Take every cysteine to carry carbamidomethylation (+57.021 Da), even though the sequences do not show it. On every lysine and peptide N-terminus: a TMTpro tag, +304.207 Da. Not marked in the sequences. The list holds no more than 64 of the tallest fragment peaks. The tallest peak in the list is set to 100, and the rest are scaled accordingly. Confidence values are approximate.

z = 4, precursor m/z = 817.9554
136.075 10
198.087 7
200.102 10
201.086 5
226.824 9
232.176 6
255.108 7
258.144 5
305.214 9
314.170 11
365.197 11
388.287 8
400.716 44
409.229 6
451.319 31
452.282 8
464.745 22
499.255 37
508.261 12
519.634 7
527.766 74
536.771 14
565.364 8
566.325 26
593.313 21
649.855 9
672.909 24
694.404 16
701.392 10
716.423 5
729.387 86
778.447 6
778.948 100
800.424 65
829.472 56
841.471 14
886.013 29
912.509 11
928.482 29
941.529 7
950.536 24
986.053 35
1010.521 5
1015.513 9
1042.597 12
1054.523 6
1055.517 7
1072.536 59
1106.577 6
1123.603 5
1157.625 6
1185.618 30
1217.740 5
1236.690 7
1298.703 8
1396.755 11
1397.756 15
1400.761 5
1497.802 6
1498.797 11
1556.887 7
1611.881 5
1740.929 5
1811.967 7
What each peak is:
- y8++, 778.948
- b4, 729.387
- b5, 800.424
- b8, 1072.536
- y9++, 829.472
- y12++, 986.053
- y1, 451.319
- b9, 1185.618
- b6, 928.482
- y10++, 886.013
- b3, 566.325
- y11++, 950.536
- y6++, 672.909
- y3, 694.404
- y4, 841.471
- y13++, 1042.597
- internal-LAE, 314.170
- y5, 912.509
- a4, 701.392
- imm. Y, 136.075
- internal-AQ, 200.102
- b7, 1015.513
- tag ion, 305.214
- b1, 452.282
- b10, 1298.703
- y11-H2O++, 941.529
- y8, 1556.887
- y8+++, 519.634
- b8-NH3, 1055.517
- b8-H2O, 1054.523
- a9, 1157.625
- internal-PDKA, 716.423
- internal-AE, 201.086
- internal-SGL, 258.144
Top candidate: FGGYAQSGLLAEITPDKAFQDK (confidence 0.99)
Molecular formula: C131[13C]21H237N29[15N]6O43 | Monoisotopic mass: 3267.7961 Da | Precursor error: -1.1 ppm | Cleavages seen: 18 of 21 | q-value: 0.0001 | Source protein: Maltose/maltodextrin-binding periplasmic protein (malE, P0AEX9) | Observed mass: 3267.792 Da | Stretches of unproven order: P15-D16, Q20-D21

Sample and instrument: Organism(s): Bdellovibrio bacteriovorus HD100. Experimental condition: strain: HD100 and K-12 MG1655; material: cell pellet; genotype: wild type; medium: Ca/HEPES buffer. Digestion enzyme: trypsin. Spectra from Orbitrap Fusion Lumos.